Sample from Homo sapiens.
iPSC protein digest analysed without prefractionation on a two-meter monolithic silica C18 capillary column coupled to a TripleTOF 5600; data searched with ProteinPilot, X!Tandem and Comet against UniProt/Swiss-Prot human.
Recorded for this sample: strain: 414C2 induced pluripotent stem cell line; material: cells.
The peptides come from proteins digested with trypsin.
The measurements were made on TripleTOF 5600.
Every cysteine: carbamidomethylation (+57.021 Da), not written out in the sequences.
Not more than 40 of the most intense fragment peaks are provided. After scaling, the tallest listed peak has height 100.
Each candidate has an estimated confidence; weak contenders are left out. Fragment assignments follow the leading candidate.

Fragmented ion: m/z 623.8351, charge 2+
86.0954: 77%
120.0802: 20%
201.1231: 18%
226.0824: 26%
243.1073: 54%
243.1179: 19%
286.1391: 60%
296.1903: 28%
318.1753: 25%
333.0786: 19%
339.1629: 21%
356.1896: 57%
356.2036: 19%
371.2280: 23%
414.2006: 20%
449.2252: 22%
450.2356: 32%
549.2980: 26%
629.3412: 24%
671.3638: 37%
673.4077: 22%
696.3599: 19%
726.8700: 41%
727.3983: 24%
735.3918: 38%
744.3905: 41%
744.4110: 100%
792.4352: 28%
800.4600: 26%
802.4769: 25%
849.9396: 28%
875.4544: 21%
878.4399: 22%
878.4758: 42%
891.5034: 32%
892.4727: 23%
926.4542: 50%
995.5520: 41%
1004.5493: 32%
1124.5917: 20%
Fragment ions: 318.18: y3 | 449.23: y4 | 744.41: y7 | 1004.55: y9 | 243.11: b2 | 356.19: b3 | 226.08: b2-NH3 | 339.16: b3-NH3 | 86.10: Imm-L/I | 120.08: Imm-F
Candidate peptides:
1) NQLFPVVMNGK, confident, 99%
Modifications: none; Precursor error: +1.3 ppm; Share of listed intensity explained: 33%; Backbone bonds with an ion: 5 of 10; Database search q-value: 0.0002; Protein match: DNA (cytosine-5)-methyltransferase 3B (DNMT3B, Q9UBC3); Taxon: Homo sapiens; Measured neutral mass: 1245.656 Da